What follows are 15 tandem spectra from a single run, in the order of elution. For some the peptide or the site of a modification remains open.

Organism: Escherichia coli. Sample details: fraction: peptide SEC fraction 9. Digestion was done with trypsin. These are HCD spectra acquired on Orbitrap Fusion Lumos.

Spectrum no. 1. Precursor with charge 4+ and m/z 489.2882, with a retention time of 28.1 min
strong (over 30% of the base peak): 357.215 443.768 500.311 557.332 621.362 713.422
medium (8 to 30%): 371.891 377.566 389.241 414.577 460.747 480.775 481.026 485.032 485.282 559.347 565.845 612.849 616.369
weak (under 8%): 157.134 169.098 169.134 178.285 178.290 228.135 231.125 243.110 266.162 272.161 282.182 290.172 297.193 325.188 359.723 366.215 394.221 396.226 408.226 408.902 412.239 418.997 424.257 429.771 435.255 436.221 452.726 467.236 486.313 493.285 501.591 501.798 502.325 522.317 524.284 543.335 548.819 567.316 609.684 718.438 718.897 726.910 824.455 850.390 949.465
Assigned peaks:
290.172,y2
389.241,y3
502.325,y4
559.347,y5
616.369,y6
713.422,y7
357.215,y7^2+
266.162,b2
394.221,b3
522.317,b4
718.438,b6
359.723,b6^2+
443.768,b8^2+
500.311,b9^2+
557.332,b10^2+
371.891,b10^3+
621.362,b11^2+
414.577,b11^3+
726.910,b14^2+
272.161,y2-H2O
824.455,y8-NH3
412.239,y8-H2O^2+
435.255,b8-NH3^2+
548.819,b10-NH3^2+
612.849,b11-NH3^2+
485.032,p-NH3^4+
169.098,internal PA
228.135,internal LN
243.110,internal NQ
282.182,internal PAL
325.188,internal PGGI
396.226,internal PALN
424.257,internal PGGIV
524.284,internal PALNQ
567.316,internal PGGIVE[Methyl]
485.282,p-NH3^4+ iso1
Best hit: KHQKPVPALNQPGGIVE[Methyl]K, probability 90%
PTMs: methylation on E17 | Monoisotopic mass: 1953.1160 Da | Share of listed intensity explained: 77%

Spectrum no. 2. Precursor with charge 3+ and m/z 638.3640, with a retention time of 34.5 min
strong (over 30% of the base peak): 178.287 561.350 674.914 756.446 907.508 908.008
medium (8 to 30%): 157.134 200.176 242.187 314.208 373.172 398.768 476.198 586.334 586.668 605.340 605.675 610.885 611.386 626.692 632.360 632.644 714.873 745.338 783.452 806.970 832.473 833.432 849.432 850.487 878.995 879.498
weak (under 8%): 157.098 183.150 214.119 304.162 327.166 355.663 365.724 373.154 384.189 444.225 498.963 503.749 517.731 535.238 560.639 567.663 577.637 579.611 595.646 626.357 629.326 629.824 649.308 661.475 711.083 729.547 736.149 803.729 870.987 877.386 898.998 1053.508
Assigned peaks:
398.768,y6^2+
561.350,y9^2+
610.885,y10^2+
674.914,y11^2+
756.446,y12^2+
806.970,y13^2+
850.487,y14^2+
878.995,y15^2+
586.334,y15^3+
907.508,y16^2+
605.340,y16^3+
157.098,b2
214.119,b3
898.998,y16-NH3^2+
384.189,b5-H2O
632.360,p-H2O^3+
586.668,y15^3+ iso1
605.675,y16^3+ iso1
611.386,y10^2+ iso1
879.498,y15^2+ iso1
908.008,y16^2+ iso1
Best hit: VGGSTYQVPVEVR[Methyl]PVRR, probability 35% or VGGSTYQVPVEVRPVR[Methyl]R, probability 35% or VGGSTYQVPVE[Methyl]VRPVRR, probability 10% or something else, probability 20%
Same sequence; the site is what is uncertain.

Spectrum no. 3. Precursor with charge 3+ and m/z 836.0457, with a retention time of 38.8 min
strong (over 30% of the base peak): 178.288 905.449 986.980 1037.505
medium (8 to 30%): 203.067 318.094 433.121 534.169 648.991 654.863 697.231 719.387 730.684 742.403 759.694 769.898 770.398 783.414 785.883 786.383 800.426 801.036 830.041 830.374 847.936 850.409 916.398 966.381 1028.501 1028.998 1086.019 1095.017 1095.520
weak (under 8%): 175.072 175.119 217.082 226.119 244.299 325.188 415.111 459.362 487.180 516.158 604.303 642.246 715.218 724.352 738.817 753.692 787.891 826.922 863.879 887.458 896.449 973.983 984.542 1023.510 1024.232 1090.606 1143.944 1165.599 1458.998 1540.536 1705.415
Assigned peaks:
318.094,y3
433.121,y4
534.169,y5
697.231,y6
742.403,b6
984.542,b9
654.863,b12^2+
719.387,b13^2+
783.414,b15^2+
847.936,b16^2+
905.449,b17^2+
986.980,b18^2+
1037.505,b19^2+
1095.017,b20^2+
415.111,y4-H2O
516.158,y5-H2O
896.449,b17-H2O^2+
1028.501,b19-H2O^2+
1028.998,b19-NH3^2+
1086.019,b20-H2O^2+
830.041,p-H2O^3+
830.374,p-NH3^3+
175.072,internal DS-CO
203.067,internal DS
217.082,internal TD
226.119,internal PQ
325.188,internal PQV
1095.520,b20^2+ iso1
Best hit: RFHTLSGGKPQVEGAEDYTDSD[Dehydrated]D, probability 15% or RFHTLSGGKPQVEGAEDYTDSDD[Dehydrated], probability 15% or RFHTLSGGKPQVEGAEDYTDS[Dehydrated]DD, probability 10% or something else, probability 60%
Same sequence; the site is what is uncertain.

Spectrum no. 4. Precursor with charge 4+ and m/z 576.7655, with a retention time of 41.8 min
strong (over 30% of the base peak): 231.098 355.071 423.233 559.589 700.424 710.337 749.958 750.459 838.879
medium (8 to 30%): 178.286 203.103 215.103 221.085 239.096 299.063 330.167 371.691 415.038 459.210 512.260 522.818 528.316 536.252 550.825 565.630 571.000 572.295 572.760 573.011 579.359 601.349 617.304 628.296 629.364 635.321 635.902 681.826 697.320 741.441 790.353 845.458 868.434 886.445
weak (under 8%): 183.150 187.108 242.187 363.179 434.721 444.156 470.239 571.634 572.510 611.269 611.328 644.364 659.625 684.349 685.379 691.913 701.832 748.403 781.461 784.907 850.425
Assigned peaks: nothing assigned
Best hit: unidentified

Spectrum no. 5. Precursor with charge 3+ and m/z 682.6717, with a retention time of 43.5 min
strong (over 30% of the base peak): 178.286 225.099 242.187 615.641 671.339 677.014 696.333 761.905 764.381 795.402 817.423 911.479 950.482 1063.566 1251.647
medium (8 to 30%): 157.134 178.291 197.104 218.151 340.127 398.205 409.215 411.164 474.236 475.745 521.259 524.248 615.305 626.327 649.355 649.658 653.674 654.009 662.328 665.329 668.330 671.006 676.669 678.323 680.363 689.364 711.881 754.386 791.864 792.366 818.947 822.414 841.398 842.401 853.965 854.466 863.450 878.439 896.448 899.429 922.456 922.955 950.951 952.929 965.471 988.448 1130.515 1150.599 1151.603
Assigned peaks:
218.151,y2
680.363,y6
817.423,y7
409.215,y7^2+
689.364,y12^2+
822.414,y14^2+
922.456,y16^2+
615.305,y16^3+
1130.515,b10
791.864,b14^2+
841.398,b15^2+
676.669,p-H2O^3+
615.641,y16^3+ iso1
792.366,b14^2+ iso1
922.955,y16^2+ iso1
Best hit: TTGE[Methyl]HEVSFQVHSEVFAK, probability 35% or something else, probability 65%

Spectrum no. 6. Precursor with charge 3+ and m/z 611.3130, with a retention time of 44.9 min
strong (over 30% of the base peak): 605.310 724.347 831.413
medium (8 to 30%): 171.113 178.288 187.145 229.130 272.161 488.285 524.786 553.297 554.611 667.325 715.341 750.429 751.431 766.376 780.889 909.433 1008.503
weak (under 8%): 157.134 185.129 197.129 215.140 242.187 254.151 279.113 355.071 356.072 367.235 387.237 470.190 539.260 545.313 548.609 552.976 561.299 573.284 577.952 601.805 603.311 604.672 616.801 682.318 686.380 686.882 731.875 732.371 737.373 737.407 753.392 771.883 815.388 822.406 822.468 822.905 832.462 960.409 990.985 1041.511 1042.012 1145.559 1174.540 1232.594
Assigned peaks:
387.237,y3
488.285,y4
603.311,y5
766.376,y6
909.433,y7
1008.503,y8
1145.559,y9
573.284,y9^2+
1232.594,y10
616.801,y10^2+
667.325,y11^2+
724.347,y12^2+
780.889,y13^2+
831.413,y14^2+
554.611,y14^3+
171.113,b2
272.161,b3
771.883,b14^2+
822.406,b15^2+
715.341,y12-H2O^2+
822.905,y14-NH3^2+
254.151,b3-H2O
367.235,b4-H2O
605.310,p-H2O^3+
187.145,internal IT-CO
197.129,internal IT-H2O
215.140,internal IT
Best hit: GITINTSHVE[Methyl]YDTPTR[Methyl], probability 90%
PTMs: methylation on E10 and methylation on R16 | Monoisotopic mass: 1830.9112 Da | Share of listed intensity explained: 71%

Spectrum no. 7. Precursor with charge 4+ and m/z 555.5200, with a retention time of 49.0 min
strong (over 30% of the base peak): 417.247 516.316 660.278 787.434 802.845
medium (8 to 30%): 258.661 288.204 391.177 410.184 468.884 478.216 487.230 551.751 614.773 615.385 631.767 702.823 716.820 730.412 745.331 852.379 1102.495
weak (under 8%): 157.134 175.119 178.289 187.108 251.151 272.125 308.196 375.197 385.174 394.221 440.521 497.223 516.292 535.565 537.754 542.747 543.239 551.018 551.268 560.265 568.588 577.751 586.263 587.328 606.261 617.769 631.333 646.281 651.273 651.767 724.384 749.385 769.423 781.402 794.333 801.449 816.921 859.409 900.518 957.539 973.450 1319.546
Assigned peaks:
175.119,y1
288.204,y2
417.247,y3
516.316,y4
258.661,y4^2+
615.385,y5
308.196,y5^2+
730.412,y6
787.434,y7
394.221,y7^2+
900.518,y8
957.539,y9
251.151,b2
859.409,b7
973.450,b8
487.230,b8^2+
1102.495,b9
551.751,b9^2+
631.767,b10^2+
1319.546,b11
660.278,b11^2+
440.521,b11^3+
716.820,b12^2+
478.216,b12^3+
745.331,b13^2+
497.223,b13^3+
802.845,b14^2+
535.565,b14^3+
852.379,b15^2+
568.588,b15^3+
769.423,y7-H2O
542.747,b9-H2O^2+
543.239,b9-NH3^2+
651.273,b11-H2O^2+
651.767,b11-NH3^2+
794.333,b14-NH3^2+
551.018,p-H2O^4+
551.268,p-NH3^4+
272.125,internal GDV
Best hit: LHVHDE[Methyl]NNEC[Carbamidomethyl]GIGDVVEIR, probability 60% or LHVHD[Methyl]ENNEC[Carbamidomethyl]GIGDVVEIR, probability 25% or something else, probability 15%
Same sequence; the site is what is uncertain.

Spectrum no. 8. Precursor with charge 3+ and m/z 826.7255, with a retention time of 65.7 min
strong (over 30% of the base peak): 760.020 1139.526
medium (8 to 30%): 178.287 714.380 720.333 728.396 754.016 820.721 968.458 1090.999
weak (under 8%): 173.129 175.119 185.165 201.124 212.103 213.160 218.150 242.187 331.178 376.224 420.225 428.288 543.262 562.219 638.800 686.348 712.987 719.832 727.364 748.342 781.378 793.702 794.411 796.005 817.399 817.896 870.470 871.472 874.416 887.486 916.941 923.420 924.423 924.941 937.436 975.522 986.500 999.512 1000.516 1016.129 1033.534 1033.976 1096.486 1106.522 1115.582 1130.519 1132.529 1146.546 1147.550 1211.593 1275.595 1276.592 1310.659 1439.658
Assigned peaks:
420.225,y3
1033.534,y9
781.378,y13^2+
874.416,y14^2+
924.941,y15^2+
968.458,y16^2+
1033.976,y17^2+
1090.999,y18^2+
1139.526,y19^2+
760.020,y19^3+
793.702,y20^3+
201.124,b2
543.262,b5
331.178,y2-H2O
1130.519,y19-H2O^2+
173.129,a2
820.721,p-H2O^3+
Best hit: VTPNMSTWRPC[Carbamidomethyl]DQVESAVAW[Oxidation]K, probability 40% or something else, probability 60%

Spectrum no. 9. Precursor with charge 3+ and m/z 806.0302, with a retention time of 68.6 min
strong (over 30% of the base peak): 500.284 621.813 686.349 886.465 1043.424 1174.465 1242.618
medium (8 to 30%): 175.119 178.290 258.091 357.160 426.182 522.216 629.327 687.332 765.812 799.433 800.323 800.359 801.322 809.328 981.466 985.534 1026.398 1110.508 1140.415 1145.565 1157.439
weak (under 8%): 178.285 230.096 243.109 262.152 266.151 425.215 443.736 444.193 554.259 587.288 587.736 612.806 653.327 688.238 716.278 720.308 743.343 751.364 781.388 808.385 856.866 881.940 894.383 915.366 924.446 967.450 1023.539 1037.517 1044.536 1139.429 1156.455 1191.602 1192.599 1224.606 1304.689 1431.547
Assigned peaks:
175.119,y1
500.284,y4
629.327,y5
686.349,y6
799.433,y7
886.465,y8
443.736,y8^2+
985.534,y9
1145.565,y10
1242.618,y11
621.813,y11^2+
687.332,y12^2+
751.364,y13^2+
808.385,y14^2+
688.238,b6
801.322,b7
915.366,b8
1043.424,b9
1174.465,b10
1431.547,b12
1224.606,y11-H2O
612.806,y11-H2O^2+
1026.398,b9-NH3
1156.455,b10-H2O
1157.439,b10-NH3
800.359,p-NH3^3+
230.096,internal PC[Carbamidomethyl]-CO
243.109,internal QN
258.091,internal PC[Carbamidomethyl]
357.160,internal QMP
444.193,internal PC[Carbamidomethyl]VS
Best hit: SN[Ammonia-loss]QNTC[Carbamidomethyl]INQMPC[Carbamidomethyl]VSLGEPVER, probability 30% or SNQN[Ammonia-loss]TC[Carbamidomethyl]INQMPC[Carbamidomethyl]VSLGEPVER, probability 30% or SNQ[Ammonia-loss]NTC[Carbamidomethyl]INQMPC[Carbamidomethyl]VSLGEPVER, probability 10% or something else, probability 30%
Same sequence; the site is what is uncertain.

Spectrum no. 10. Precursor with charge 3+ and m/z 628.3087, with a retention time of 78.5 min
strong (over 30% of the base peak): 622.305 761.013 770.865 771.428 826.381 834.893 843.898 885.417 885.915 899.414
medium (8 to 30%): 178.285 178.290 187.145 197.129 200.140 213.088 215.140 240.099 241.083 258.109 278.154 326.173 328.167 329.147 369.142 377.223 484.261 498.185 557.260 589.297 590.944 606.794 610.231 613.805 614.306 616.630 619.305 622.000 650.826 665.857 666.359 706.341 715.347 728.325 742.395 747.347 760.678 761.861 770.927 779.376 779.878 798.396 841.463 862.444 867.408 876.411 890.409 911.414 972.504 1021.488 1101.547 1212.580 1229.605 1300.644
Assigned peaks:
278.154,y2
377.223,y3
742.395,y6
841.463,y7
972.504,y8
1101.547,y9
1229.605,y10
1300.644,y11
650.826,y11^2+
715.347,y12^2+
779.376,y13^2+
834.893,y14^2+
885.417,y15^2+
215.140,b2
326.173,b3
911.414,b8
1212.580,y10-NH3
606.794,y10-NH3^2+
706.341,y12-H2O^2+
770.865,y13-NH3^2+
826.381,y14-NH3^2+
876.411,y15-H2O^2+
197.129,b2-H2O
187.145,a2
622.305,p-H2O^3+
213.088,internal TE[Dehydrated]
240.099,internal E[Dehydrated]Q
258.109,internal QE
329.147,internal QEA
369.142,internal E[Dehydrated]QE
779.878,y13^2+ iso1
885.915,y15^2+ iso1
Best hit: ITE[Dehydrated]QEAQEMVDHLVMK, probability 65% or IT[Dehydrated]EQEAQEMVDHLVMK, probability 20% or ITEQE[Dehydrated]AQEMVDHLVMK, probability 5%
Same sequence; the site is what is uncertain.

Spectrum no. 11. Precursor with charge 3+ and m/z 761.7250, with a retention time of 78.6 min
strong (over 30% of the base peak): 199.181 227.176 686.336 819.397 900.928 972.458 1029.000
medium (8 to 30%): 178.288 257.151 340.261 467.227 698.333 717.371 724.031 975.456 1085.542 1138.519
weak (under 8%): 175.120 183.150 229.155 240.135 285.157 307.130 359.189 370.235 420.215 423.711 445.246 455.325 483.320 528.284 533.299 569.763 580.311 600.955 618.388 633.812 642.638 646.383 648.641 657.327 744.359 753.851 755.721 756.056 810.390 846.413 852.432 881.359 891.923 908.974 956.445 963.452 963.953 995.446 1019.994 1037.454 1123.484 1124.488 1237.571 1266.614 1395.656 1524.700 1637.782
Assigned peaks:
175.120,y1
467.227,y3
580.311,y4
717.371,y5
359.189,y5^2+
846.413,y6
423.711,y6^2+
975.456,y7
1138.519,y8
569.763,y8^2+
1266.614,y9
633.812,y9^2+
1395.656,y10
698.333,y10^2+
1524.700,y11
1637.782,y12
819.397,y12^2+
900.928,y13^2+
972.458,y14^2+
648.641,y14^3+
1029.000,y15^2+
686.336,y15^3+
1085.542,y16^2+
724.031,y16^3+
227.176,b2
340.261,b3
483.320,b4
646.383,b5
852.432,b13^2+
908.974,b14^2+
753.851,y11-H2O^2+
810.390,y12-H2O^2+
891.923,y13-H2O^2+
963.452,y14-H2O^2+
963.953,y14-NH3^2+
1019.994,y15-H2O^2+
199.181,a2
455.325,a4
618.388,a5
755.721,p-H2O^3+
756.056,p-NH3^3+
229.155,internal LE[Methyl]-CO
257.151,internal LE[Methyl]
307.130,internal E[Methyl]Y
370.235,internal LLE[Methyl]
420.215,internal LE[Methyl]Y
533.299,internal LLE[Methyl]Y
Best hit: LLLE[Methyl]YLEEKYEEHLYER, probability 90%
PTMs: methylation on E4 | Monoisotopic mass: 2282.1471 Da | Share of listed intensity explained: 91%

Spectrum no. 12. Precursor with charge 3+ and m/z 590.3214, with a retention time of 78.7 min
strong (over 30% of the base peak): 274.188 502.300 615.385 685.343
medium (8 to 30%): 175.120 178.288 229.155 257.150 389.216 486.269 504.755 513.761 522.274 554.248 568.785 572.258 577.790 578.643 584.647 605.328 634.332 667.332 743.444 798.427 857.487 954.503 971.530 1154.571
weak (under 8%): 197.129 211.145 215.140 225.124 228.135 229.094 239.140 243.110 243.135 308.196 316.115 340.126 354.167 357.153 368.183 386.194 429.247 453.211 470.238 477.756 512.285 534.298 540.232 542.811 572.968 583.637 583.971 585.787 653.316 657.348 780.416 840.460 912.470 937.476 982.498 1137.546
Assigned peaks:
175.120,y1
274.188,y2
389.216,y3
502.300,y4
615.385,y5
308.196,y5^2+
743.444,y6
857.487,y7
429.247,y7^2+
971.530,y8
486.269,y8^2+
542.811,y9^2+
257.150,b2
386.194,b3
572.258,b5
685.343,b6
798.427,b7
912.470,b8
1154.571,b10
840.460,y7-NH3
954.503,y8-NH3
477.756,y8-NH3^2+
534.298,y9-NH3^2+
239.140,b2-H2O
368.183,b3-H2O
554.248,b5-H2O
667.332,b6-H2O
780.416,b7-H2O
1137.546,b10-NH3
229.155,a2
657.348,a6
584.647,p-NH3^3+
215.140,internal IE-CO
225.124,internal IE-H2O
228.135,internal IN
229.094,internal NN
243.110,internal NQ
243.135,internal IE
316.115,internal EEG
357.153,internal NNQ
470.238,internal INNQ
Best hit: E[Methyl]IEEGLINNQILDVR, probability 45% or EIE[Methyl]EGLINNQILDVR, probability 40% or EIEE[Methyl]GLINNQILDVR, probability 5%
Same sequence; the site is what is uncertain.

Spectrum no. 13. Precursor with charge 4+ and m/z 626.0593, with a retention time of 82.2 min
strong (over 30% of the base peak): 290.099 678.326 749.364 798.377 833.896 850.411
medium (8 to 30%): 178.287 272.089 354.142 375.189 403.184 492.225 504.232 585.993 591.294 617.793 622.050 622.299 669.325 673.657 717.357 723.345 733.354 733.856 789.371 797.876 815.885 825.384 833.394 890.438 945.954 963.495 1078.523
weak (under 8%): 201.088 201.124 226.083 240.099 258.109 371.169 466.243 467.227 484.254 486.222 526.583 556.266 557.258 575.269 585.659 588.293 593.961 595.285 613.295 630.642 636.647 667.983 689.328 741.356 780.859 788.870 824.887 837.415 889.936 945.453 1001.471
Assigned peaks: nothing assigned
Best hit: unidentified

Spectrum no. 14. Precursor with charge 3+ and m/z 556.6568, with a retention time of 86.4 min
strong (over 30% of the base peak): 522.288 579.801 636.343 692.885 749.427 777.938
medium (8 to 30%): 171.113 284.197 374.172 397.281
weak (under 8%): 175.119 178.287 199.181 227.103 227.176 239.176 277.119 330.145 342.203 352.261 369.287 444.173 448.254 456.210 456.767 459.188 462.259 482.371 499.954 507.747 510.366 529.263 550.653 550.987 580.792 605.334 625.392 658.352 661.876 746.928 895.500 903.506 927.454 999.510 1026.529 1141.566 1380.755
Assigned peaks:
175.119,y1
456.767,y7^2+
522.288,y8^2+
579.801,y9^2+
636.343,y10^2+
692.885,y11^2+
462.259,y11^3+
749.427,y12^2+
499.954,y12^3+
777.938,y13^2+
171.113,b2
284.197,b3
397.281,b4
510.366,b5
625.392,b6
529.263,y4-NH3
895.500,y7-NH3
448.254,y7-NH3^2+
1141.566,y9-NH3
369.287,a4
482.371,a5
550.653,p-H2O^3+
199.181,internal LL-CO
227.176,internal LL
342.203,internal LLD
550.987,p-H2O^3+ iso1
Best hit: IGLLLDMPLRDIE[Methyl]R, probability 55% or IGLLLDMPLRD[Methyl]IER, probability 25% or IGLLLDMPLR[Methyl]DIER, probability 5%
Same sequence; the site is what is uncertain.

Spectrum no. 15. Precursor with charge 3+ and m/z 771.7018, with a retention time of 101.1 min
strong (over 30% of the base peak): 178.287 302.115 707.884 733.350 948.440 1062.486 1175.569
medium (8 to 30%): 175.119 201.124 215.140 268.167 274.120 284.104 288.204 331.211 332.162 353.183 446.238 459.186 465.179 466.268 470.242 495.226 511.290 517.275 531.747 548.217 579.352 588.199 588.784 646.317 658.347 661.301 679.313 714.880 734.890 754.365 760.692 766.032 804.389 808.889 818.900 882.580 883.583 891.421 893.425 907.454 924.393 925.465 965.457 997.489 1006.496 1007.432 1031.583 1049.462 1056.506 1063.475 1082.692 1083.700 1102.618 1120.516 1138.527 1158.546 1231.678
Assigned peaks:
175.119,y1
446.238,y4
517.275,y5
646.317,y6
733.350,y7
804.389,y8
891.421,y9
948.440,y10
1062.486,y11
531.747,y11^2+
1175.569,y12
1006.496,y19^2+
302.115,b2
465.179,b3
679.313,b5
924.393,b7
1138.527,b9
1158.546,y12-NH3
808.889,y16-H2O^2+
997.489,y19-H2O^2+
284.104,b2-H2O
548.217,b4-H2O
661.301,b5-H2O
1007.432,b8-H2O
1120.516,b9-H2O
274.120,a2
766.032,p-NH3^3+
215.140,internal TL
Best hit: DWYTLMNTIINGSASEAD[Methyl]AAR, probability 70% or DWYTLMNTIINGSASEADAAR[Methyl], probability 10% or something else, probability 20%
Same sequence; the site is what is uncertain.